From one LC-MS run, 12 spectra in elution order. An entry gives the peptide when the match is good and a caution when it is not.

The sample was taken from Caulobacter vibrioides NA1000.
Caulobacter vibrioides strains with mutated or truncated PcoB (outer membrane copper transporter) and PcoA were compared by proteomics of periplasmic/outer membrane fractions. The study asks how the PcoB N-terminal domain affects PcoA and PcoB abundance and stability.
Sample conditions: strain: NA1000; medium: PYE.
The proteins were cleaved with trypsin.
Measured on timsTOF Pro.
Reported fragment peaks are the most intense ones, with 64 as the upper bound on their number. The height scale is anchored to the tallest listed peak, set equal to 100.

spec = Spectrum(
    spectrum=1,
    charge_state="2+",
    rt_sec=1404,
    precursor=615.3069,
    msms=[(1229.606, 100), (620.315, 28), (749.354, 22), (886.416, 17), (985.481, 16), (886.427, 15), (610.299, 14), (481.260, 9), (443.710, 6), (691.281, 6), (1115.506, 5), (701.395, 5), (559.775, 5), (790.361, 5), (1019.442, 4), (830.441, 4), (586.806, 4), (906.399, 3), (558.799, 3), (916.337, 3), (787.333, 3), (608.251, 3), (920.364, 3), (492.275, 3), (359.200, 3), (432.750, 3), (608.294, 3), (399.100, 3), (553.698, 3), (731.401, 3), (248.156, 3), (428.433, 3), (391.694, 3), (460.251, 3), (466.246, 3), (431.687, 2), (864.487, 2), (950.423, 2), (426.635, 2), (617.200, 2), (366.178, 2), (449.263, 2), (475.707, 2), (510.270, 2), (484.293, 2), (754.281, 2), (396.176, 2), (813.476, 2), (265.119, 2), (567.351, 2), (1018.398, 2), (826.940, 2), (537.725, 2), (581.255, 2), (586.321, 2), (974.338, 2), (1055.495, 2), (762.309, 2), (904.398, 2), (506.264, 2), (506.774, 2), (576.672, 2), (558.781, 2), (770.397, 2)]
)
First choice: IMVHQ(deam)PSGGFR (99%)
Modified residues: deamidation on Q5
Error: -2.5 ppm
Protein's organism: Caulobacter vibrioides
Stretches of unproven order: I1-M2, P6-F10
Ions assigned:
- parent, 1229.606
- y6, 620.315
- y7, 749.354
- y8, 886.416
- y9, 985.481
- b5, 610.299
- b4, 481.260
- y8²⁺, 443.710
- y7-H2O²⁺, 366.178
- b10, 1055.495

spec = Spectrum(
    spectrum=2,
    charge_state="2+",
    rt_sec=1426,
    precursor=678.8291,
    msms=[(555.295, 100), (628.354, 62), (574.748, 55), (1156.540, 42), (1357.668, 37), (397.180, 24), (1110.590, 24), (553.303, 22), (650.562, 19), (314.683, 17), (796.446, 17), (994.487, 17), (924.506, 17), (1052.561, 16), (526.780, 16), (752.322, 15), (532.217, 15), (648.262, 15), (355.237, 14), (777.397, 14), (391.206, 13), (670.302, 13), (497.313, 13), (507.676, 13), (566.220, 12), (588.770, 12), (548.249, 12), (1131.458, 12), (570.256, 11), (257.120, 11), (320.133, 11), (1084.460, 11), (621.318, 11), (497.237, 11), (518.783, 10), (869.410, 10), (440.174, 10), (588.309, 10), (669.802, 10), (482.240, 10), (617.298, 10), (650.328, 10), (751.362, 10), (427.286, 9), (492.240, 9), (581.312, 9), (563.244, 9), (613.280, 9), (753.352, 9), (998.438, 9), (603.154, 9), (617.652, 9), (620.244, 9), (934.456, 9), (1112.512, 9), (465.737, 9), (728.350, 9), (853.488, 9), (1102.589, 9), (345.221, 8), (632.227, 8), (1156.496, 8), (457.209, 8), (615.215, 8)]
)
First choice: SLYQGGENYVAR (70%)
Ions assigned:
- y10, 1156.540
- parent-NH3²⁺, 670.302
- y10-NH3²⁺, 570.256
- y9²⁺, 497.237
- y6, 751.362
- b4, 492.240
- y3, 345.221

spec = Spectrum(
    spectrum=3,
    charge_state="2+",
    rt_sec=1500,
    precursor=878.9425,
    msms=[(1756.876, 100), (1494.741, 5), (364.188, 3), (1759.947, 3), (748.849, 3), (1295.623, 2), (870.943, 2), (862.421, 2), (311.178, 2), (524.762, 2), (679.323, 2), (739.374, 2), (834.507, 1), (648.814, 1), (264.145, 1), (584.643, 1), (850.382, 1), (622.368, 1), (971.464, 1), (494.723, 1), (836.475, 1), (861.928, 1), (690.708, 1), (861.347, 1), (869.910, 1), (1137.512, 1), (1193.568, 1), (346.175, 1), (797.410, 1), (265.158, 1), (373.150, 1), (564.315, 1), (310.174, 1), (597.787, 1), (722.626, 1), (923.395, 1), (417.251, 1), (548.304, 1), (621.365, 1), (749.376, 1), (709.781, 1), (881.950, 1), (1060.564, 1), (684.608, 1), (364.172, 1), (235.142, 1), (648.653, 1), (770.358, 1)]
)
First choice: YVTVTDEDGRPLTYK (90%)
Modified residues: none
Error: +1.4 ppm
Protein's organism: Caulobacter vibrioides
Specificity: one end was not made by the enzyme
Stretches of unproven order: V4-T5, E7-D8, G9-R10, P11-T13, Y14-K15
Ions assigned:
- parent, 1756.876
- y13, 1494.741
- b3, 364.188
- b6, 679.323
- y13-NH3²⁺, 739.374
- y10, 1193.568
- b3-H2O, 346.175
- y14²⁺, 797.410
- y2, 310.174
- b8, 923.395
- y5, 621.365
- a2, 235.142

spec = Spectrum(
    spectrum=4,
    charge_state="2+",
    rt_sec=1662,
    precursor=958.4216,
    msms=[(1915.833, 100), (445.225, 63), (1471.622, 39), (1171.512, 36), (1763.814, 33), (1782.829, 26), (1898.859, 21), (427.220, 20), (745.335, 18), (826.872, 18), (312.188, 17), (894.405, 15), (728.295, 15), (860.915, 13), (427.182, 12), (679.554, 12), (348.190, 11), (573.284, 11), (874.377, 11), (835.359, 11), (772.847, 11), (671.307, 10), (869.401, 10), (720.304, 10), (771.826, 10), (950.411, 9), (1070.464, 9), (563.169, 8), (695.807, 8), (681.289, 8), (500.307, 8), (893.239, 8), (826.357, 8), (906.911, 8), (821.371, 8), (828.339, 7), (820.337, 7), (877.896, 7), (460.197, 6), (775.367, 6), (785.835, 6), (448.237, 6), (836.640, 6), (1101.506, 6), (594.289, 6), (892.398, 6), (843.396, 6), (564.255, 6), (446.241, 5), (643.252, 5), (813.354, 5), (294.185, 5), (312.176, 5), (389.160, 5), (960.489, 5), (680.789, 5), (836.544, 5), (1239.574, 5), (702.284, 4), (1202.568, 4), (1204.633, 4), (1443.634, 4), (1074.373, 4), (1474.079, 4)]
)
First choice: GYM(ox)TTIHSYTGDQPTLD (70%)
Ions assigned:
- parent, 1915.833
- y4, 445.225
- b13, 1471.622
- b10, 1171.512
- b16, 1782.829
- y4-H2O, 427.220
- y7, 745.335
- y7-NH3, 728.295
- y5, 573.284
- b15²⁺, 835.359
- b9, 1070.464
- b15-H2O²⁺, 826.357
- b8-CH4SO, 843.396

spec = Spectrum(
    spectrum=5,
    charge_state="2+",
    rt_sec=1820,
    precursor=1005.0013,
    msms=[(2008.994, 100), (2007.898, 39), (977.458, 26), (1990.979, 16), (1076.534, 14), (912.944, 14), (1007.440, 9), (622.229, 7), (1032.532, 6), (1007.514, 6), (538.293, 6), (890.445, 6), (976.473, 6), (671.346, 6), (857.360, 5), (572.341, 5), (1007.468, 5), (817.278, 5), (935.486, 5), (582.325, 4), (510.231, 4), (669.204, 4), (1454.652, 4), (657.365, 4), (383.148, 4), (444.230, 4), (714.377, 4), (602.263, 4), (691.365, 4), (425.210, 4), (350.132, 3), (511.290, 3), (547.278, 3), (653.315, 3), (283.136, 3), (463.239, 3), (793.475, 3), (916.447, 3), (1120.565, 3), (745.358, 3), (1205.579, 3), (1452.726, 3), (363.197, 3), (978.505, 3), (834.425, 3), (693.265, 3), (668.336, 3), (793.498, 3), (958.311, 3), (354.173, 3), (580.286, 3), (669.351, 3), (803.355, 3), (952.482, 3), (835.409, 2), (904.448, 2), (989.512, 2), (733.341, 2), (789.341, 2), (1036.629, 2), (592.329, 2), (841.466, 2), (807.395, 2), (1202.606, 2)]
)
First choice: LANGSIDYVVSTNQN(deam)VASR (65%) or LANGSIDYVVSTNQ(deam)NVASR (15%) or LANGSIDYVVSTN(deam)QNVASR (5%)
Positional isomers that this scan does not fully resolve.
Protein's organism: Caulobacter vibrioides
Ions assigned (best match):
- parent, 2008.994
- y9, 977.458
- y10, 1076.534
- y17²⁺, 912.944
- b10, 1032.532
- b6-H2O, 538.293
- y8, 890.445
- b7, 671.346
- b5-H2O, 425.210
- y5, 547.278
- b7-H2O, 653.315
- b9-NH3, 916.447
- b12-H2O, 1202.606

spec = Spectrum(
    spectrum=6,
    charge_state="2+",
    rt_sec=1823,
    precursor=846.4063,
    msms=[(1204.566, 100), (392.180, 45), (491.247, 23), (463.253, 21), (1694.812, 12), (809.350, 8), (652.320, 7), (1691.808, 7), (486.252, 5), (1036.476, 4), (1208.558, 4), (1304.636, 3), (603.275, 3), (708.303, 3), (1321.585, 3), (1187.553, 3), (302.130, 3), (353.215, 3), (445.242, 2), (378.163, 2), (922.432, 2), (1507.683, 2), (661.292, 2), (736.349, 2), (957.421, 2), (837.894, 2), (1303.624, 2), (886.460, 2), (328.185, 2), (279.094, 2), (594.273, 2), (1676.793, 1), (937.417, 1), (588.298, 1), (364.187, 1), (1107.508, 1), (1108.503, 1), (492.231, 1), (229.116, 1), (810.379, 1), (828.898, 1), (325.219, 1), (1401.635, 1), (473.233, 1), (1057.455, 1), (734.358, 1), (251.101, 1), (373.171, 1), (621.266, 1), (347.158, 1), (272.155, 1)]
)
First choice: ALSVDPATNSC(cam)LNMAK (85%)
Modified residues: carbamidomethylation on C11
Error: -2.2 ppm
Protein's organism: Caulobacter vibrioides
Specificity: one end was not made by the enzyme
Stretches of unproven order: A1-L2, S3-V4, P6-T8, N9-S10, C11-K16
Ions assigned:
- parent, 1691.808
- b5, 486.252
- y12, 1321.585
- b4-H2O, 353.215
- y14, 1507.683
- y12²⁺, 661.292
- y6, 736.349
- parent-NH3²⁺, 837.894
- y8, 937.417

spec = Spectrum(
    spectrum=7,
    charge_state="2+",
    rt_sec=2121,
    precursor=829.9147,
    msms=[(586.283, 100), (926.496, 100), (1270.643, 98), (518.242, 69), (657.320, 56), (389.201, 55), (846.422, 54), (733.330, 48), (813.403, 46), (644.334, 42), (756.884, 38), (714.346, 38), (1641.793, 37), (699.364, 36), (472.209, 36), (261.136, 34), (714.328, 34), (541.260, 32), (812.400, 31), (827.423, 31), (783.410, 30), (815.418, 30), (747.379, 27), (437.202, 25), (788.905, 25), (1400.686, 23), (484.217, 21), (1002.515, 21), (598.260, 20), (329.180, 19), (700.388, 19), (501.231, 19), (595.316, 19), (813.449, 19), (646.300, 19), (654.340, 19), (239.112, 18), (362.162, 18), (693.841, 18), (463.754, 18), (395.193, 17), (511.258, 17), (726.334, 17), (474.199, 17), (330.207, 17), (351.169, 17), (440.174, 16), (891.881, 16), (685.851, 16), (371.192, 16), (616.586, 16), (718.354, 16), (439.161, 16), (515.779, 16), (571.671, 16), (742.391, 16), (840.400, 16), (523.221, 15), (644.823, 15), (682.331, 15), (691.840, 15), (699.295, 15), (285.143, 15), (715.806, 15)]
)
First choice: VSGLDGQGVLSQEQIE (90%)
Modified residues: none
Error: -0.6 ppm
Protein's organism: Caulobacter vibrioides
Specificity: one end was not made by the enzyme
Stretches of unproven order: V1-Q7, Q14-E16
Ions assigned:
- b10, 926.496
- b13, 1270.643
- y4, 518.242
- b7, 657.320
- y3, 389.201
- y7, 846.422
- y6, 733.330
- b9, 813.403
- b8, 714.346
- y9, 1002.515
- internal LSQ, 329.180
- y5, 646.300
- b6-H2O, 511.258
- y3-H2O, 371.192

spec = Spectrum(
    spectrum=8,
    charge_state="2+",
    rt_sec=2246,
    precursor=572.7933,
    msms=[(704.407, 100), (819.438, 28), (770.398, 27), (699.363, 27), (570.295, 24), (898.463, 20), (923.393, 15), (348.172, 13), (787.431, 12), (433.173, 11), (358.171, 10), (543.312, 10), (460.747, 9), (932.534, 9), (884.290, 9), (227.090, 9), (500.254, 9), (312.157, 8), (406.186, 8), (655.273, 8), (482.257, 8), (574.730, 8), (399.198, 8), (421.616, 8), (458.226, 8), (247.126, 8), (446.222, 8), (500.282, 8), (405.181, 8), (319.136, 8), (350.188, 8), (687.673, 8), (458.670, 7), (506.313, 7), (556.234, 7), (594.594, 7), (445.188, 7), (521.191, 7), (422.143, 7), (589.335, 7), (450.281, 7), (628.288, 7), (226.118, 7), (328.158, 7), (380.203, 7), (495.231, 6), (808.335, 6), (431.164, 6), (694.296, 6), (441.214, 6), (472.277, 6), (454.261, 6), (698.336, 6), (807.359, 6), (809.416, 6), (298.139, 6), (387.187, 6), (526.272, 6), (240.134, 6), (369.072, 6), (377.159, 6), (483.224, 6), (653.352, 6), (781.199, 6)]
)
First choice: SLADIAQAQLD (65%)
Ions assigned:
- b8, 770.398
- b7, 699.363
- b9, 898.463
- b5-H2O, 482.257
- y2, 247.126
- y4, 446.222
- y6-NH3, 628.288
- b4, 387.187

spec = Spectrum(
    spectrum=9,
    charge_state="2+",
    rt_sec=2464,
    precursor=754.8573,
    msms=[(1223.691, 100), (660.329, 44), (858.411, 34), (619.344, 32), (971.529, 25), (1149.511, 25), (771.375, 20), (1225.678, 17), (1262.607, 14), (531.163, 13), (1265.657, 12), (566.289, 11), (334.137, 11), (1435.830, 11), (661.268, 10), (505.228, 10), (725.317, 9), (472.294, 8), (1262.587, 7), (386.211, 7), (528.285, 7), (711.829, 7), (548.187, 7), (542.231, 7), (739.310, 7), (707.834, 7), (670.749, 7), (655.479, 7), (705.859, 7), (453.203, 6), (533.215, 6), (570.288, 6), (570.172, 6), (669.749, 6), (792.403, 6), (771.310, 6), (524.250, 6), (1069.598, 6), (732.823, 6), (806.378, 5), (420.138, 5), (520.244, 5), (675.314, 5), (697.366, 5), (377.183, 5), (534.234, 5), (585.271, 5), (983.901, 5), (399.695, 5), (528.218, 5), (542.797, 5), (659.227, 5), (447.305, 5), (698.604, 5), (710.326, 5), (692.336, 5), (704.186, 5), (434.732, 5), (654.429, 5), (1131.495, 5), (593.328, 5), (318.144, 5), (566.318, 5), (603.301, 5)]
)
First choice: TYLLQDDDGQIID (65%)
Ions assigned:
- y6, 660.329
- b5, 619.344
- b10, 1149.511
- b11, 1262.587
- y10, 1131.495

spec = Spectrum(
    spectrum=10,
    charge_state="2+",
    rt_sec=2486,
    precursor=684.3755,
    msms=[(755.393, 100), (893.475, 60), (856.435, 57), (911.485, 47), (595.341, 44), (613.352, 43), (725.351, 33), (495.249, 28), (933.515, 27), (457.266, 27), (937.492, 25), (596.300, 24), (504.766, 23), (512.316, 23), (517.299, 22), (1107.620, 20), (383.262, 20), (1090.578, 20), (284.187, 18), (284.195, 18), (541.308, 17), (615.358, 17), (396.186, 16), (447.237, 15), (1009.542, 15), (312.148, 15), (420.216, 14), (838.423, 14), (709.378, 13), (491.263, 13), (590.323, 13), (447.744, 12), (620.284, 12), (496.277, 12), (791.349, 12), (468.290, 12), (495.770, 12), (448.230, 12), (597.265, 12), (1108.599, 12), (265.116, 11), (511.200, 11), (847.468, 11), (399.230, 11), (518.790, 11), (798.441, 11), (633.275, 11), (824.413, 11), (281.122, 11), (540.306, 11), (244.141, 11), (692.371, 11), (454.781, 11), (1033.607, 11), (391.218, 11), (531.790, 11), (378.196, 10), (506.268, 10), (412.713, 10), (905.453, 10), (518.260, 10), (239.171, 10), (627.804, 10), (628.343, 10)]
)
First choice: AVLVETPSNPVLE (99%)
Modified residues: none
Error: +1.5 ppm
Protein's organism: Caulobacter vibrioides
Specificity: one end was not made by the enzyme
Stretches of unproven order: A1-L3, P7-N9, P10-V11, L12-E13
Ions assigned:
- y7, 755.393
- b9-H2O, 893.475
- y8, 856.435
- b9, 911.485
- b6-H2O, 595.341
- b6, 613.352
- y4, 457.266
- b5, 512.316
- b11, 1107.620
- b4, 383.262
- b11-NH3, 1090.578
- b3, 284.195
- internal PSNP, 396.186
- y8-H2O, 838.423

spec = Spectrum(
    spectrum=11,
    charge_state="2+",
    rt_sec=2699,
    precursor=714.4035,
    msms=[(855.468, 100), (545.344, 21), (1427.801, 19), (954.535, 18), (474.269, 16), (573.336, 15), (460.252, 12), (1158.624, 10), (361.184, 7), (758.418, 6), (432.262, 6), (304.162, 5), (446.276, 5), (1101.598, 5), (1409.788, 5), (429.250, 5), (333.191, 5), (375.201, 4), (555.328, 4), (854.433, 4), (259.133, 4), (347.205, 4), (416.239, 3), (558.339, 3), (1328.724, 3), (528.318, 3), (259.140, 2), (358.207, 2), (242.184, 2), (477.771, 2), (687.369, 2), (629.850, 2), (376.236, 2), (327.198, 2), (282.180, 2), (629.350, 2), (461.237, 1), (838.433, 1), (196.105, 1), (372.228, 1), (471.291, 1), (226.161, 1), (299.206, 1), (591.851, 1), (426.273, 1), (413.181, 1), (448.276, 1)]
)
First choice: IGVGFVPAENLVGR (99%)
Modified residues: none
Error: -0.6 ppm
Protein's organism: Caulobacter vibrioides
Specificity: one end was not made by the enzyme
Stretches of unproven order: I1-G2, N10-R14
Ions assigned:
- y8, 855.468
- a6, 545.344
- parent, 1427.801
- y9, 954.535
- b5, 474.269
- b6, 573.336
- y11, 1158.624
- internal GVGF, 361.184
- y7, 758.418
- internal VGF, 304.162
- a5, 446.276
- y10, 1101.598
- b6-H2O, 555.328
- y5, 558.339
- a3, 242.184
- y9²⁺, 477.771
- y6, 687.369
- y12²⁺ M+1, 629.850
- b4, 327.198
- y12²⁺, 629.350
- y8-NH3, 838.433
- a4, 299.206

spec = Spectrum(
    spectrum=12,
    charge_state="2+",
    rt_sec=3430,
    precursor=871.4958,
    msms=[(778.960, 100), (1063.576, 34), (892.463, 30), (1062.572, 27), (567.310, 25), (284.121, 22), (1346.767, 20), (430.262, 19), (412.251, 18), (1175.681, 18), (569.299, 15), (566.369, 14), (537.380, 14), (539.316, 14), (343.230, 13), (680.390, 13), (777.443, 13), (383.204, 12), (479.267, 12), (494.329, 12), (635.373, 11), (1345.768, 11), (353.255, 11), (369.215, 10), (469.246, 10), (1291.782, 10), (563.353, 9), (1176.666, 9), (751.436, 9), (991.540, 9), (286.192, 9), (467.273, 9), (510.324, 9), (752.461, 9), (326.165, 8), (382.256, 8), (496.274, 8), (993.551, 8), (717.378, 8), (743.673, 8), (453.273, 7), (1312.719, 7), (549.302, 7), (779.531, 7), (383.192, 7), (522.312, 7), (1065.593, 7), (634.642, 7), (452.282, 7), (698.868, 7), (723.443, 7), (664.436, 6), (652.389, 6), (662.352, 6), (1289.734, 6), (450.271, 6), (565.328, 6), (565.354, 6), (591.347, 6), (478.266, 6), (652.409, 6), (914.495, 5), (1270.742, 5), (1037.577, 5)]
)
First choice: DAPIGLIAVDALYSPVK (90%)
Modified residues: none
Error: +6.2 ppm
Protein's organism: Caulobacter vibrioides
Specificity: one end was not made by the enzyme
Stretches of unproven order: D1-P3, G5-L6, A11-Y13, P15-K17
Ions assigned:
- y10 M+1, 1063.576
- y8, 892.463
- y10, 1062.572
- b6, 567.310
- b3, 284.121
- y4, 430.262
- y4-H2O, 412.251
- y11, 1175.681
- a6, 539.316
- y3, 343.230
- b7, 680.390
- y7, 777.443
- internal PIGLI, 494.329
- y13, 1345.768
- b8, 751.436
- y9, 991.540
- y9²⁺, 496.274
- b13, 1312.719
- b6-H2O, 549.302
- y12-H2O, 1270.742